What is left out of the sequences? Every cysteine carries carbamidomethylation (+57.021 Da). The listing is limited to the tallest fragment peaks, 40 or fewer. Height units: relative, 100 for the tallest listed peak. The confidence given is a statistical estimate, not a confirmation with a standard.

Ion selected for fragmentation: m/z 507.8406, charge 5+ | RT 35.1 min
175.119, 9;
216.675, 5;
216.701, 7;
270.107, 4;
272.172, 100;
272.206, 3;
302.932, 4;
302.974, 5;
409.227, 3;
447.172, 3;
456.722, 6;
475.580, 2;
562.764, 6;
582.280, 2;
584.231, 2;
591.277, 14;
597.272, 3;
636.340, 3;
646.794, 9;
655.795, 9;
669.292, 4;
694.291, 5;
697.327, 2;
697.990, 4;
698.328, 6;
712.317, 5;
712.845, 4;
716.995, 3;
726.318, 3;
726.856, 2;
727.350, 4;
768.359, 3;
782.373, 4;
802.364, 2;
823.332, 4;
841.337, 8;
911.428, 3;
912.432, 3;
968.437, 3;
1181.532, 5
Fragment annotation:
y1 +R: 175.119
y2 +P: 272.172
y13 2+: 726.856
y16 2+ +ELE: 912.432
y19 3+ +GPD: 698.328
b7: 597.272
b9 +DE: 841.337
b21 3+: 716.995
y14-H2O 2+: 782.373
b8-H2O: 694.291
b9-H2O: 823.332
int(GPD): 270.107
int(HGHD): 447.172
Candidate sequences: {"DGGGRGPDELEGPDSKLHHGHDPR": "highly likely"}
Modified residues: none | Elemental formula: C104H159N37O38 | Calculated mass: 2534.1647 Da | Share of listed intensity explained: 56% | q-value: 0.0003 | Organism: Homo sapiens | Precursor neutral mass: 2534.167 Da

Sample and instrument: Species of origin: Homo sapiens. Experimental condition: strain: HEK293; material: cells; extract: FLAG immunoprecipitation. Protein digestion was performed with trypsin. How were the spectra acquired? On Q Exactive HF, using HCD.